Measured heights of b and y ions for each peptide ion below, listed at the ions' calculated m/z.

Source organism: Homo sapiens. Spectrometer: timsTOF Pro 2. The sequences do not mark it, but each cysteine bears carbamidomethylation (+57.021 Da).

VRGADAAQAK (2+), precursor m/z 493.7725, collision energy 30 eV
-----
(384.235 8750) [b4]
(488.283 6875) [y5]
(499.262 5000) [b5]
(570.299 10000) [b6]
(641.337 5781) [b7]
(731.368 7031) [y8]
(769.395 4688) [b8]
-----

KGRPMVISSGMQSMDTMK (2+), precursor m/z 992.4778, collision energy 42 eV
-----
(278.153 10000) [y2]
(379.201 2000) [y3]
(712.300 3999) [y6]
(782.471 3538) [b7]
(1490.728 1692) [b14]
(1605.755 3538) [b15]
-----

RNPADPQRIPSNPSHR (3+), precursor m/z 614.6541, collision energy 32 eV
-----
(397.699 3228) [y7++]
(468.244 2318) [b8++]
(496.263 1091) [y4]
(524.786 3635) [b9++]
(554.268 8774) [b5]
(610.306 1091) [y5]
(644.847 10000) [y11++]
(651.321 1091) [b6]
(673.850 1136) [b12++]
(697.338 500) [y6]
(737.879 2773) [y13++]
(765.892 545) [b14++]
(779.379 454) [b7]
(786.406 1818) [y14++]
(794.390 1318) [y7]
(907.474 4636) [y8]
(1063.576 454) [y9]
-----

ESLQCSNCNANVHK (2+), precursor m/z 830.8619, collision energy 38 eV
-----
(217.082 1028) [b2]
(284.172 10000) [y2]
(330.166 4485) [b3]
(383.240 5420) [y3]
(458.225 2242) [b4]
(497.283 1869) [y4]
(568.320 3926) [y5]
(618.255 5420) [b5]
(682.363 4111) [y6]
(705.287 4766) [b6]
(819.330 5703) [b7]
(842.394 2150) [y7]
(956.437 3831) [y8]
(979.361 4580) [b8]
(1043.469 6450) [y9]
(1093.404 1963) [b9]
(1164.441 1121) [b10]
(1203.499 4299) [y10]
(1278.484 934) [b11]
(1331.558 4299) [y11]
(1377.552 2524) [b12]
-----

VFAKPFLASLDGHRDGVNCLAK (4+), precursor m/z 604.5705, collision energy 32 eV
-----
(218.150 2910) [y2]
(402.244 6938) [b7++]
(446.276 895) [b4]
(491.265 821) [y4]
(613.807 2015) [y11++]
(671.320 970) [y12++]
(690.397 1791) [b6]
(704.376 746) [y6]
(761.397 4031) [y7]
(771.378 10000) [y14++]
(803.481 970) [b7]
(806.897 3433) [y15++]
(863.439 3135) [y16++]
(985.499 5073) [y18++]
(1032.526 821) [y9]
(1169.584 1493) [y10]
(1226.606 746) [y11]
-----

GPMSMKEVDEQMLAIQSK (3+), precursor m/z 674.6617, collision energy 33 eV
-----
(286.122 2075) [b3]
(362.203 8682) [y3]
(373.154 944) [b4]
(475.287 2264) [y4]
(488.217 1132) [b9++]
(504.194 2170) [b5]
(546.325 9810) [y5]
(616.768 2264) [b11++]
(632.289 3396) [b6]
(659.409 10000) [y6]
(761.332 944) [b7]
(790.449 1038) [y7]
(825.415 1226) [y14++]
(860.400 2075) [b8]
(868.932 5757) [y15++]
(934.452 2830) [y16++]
(975.427 944) [b9]
(1047.550 2452) [y9]
(1104.470 4058) [b10]
(1162.577 944) [y10]
(1232.529 3020) [b11]
-----

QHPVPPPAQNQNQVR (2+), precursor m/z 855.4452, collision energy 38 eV
-----
(266.125 2087) [b2]
(363.178 8784) [b3]
(402.246 2347) [y3]
(462.246 10000) [b4]
(559.299 956) [b5]
(1054.539 1218) [y9]
(1151.592 870) [y10]
(1248.644 5132) [y11]
(1444.766 4956) [y13]
-----

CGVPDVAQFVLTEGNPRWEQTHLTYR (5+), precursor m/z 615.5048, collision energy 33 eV
-----
(317.128 6187) [b3]
(338.182 1448) [y2]
(345.190 3027) [y5++]
(395.714 1316) [y6++]
(439.230 1710) [y3]
(459.743 9209) [y7++]
(524.265 1448) [y8++]
(552.314 6973) [y4]
(617.304 10000) [y9++]
(689.373 4736) [y5]
(790.421 9604) [y6]
(918.479 9604) [y7]
(1047.522 3816) [y8]
-----

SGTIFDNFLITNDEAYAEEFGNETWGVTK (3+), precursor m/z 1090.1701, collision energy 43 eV
-----
(248.160 3545) [y2]
(359.193 3291) [b4]
(404.250 10000) [y4]
(506.261 3923) [b5]
(590.330 7217) [y5]
(621.288 4937) [b6]
(691.377 3291) [y6]
(698.823 6074) [y12++]
(815.873 4304) [y14++]
(820.420 7847) [y7]
(882.399 2913) [b8]
(934.463 7090) [y8]
(991.484 9238) [y9]
(995.483 1646) [b9]
(1080.971 3545) [y19++]
(1108.567 7217) [b10]
(1137.513 3418) [y20++]
(1138.553 6836) [y10]
(1194.056 2786) [y21++]
(1209.615 2659) [b11]
(1267.590 1646) [y22++]
(1267.595 3291) [y11]
(1396.638 1266) [y12]
(1455.659 1393) [y25++]
(1467.675 1646) [y13]
(1630.738 4304) [y14]
(1638.765 4050) [b15]
-----

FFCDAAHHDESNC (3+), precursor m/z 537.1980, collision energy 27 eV
-----
(293.091 2034) [y2]
(295.144 1949) [b2]
(455.175 3728) [b3]
(551.214 5171) [b9++]
(570.202 3645) [b4]
(578.210 5679) [y10++]
(615.735 5000) [b10++]
(716.273 10000) [b12++]
-----

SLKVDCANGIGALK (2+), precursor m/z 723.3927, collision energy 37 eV
-----
(201.123 2394) [b2]
(260.197 2888) [y2]
(329.218 3521) [b3]
(388.255 10000) [y4]
(428.287 4507) [b4]
(501.340 1409) [y5]
(543.314 4436) [b5]
(558.361 3733) [y6]
(672.404 1620) [y7]
(703.344 2817) [b6]
(743.441 1620) [y8]
(903.472 1620) [y9]
(945.446 704) [b9]
(1018.499 3804) [y10]
(1115.551 1831) [b11]
(1117.567 2676) [y11]
(1186.589 3591) [b12]
(1245.662 704) [y12]
-----

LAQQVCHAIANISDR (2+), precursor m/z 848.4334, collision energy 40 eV
-----
(290.146 7368) [y2]
(313.187 3684) [b3]
(377.178 7192) [y3]
(441.246 9121) [b4]
(490.262 6841) [y4]
(540.314 7368) [b5]
(604.305 3684) [y5]
(675.342 9473) [y6]
(788.426 3860) [y7]
(837.404 5615) [b7]
(859.463 5967) [y8]
(908.441 9473) [b8]
(996.522 4736) [y9]
(1021.525 10000) [b9]
(1156.553 6143) [y10]
(1206.605 8770) [b11]
(1255.621 7368) [y11]
(1319.689 1754) [b12]
(1406.721 1754) [b13]
(1521.748 3684) [b14]
-----

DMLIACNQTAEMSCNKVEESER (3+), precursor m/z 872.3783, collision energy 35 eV
-----
(247.075 2124) [b2]
(360.159 10000) [b3]
(391.194 3574) [y3]
(438.725 2124) [y7++]
(473.243 4299) [b4]
(520.236 2332) [y4]
(544.280 3574) [b5]
(575.761 2124) [y9++]
(619.278 2900) [y10++]
(649.279 725) [y5]
(704.311 3005) [b6]
(748.347 570) [y6]
(784.838 2177) [y13++]
(818.354 2280) [b7]
(835.361 2177) [y14++]
(956.412 1243) [y16++]
(1036.427 2020) [y17++]
(1071.946 5752) [y18++]
(1128.488 1761) [y19++]
(1150.516 570) [y9]
(1185.030 3938) [y20++]
-----

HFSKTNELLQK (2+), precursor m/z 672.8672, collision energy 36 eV
-----
(275.171 890) [y2]
(285.135 10000) [b2]
(372.167 3350) [b3]
(388.255 314) [y3]
(601.309 1439) [b5]
(957.479 733) [b8]
(1070.563 550) [b9]
(1198.621 1152) [b10]
-----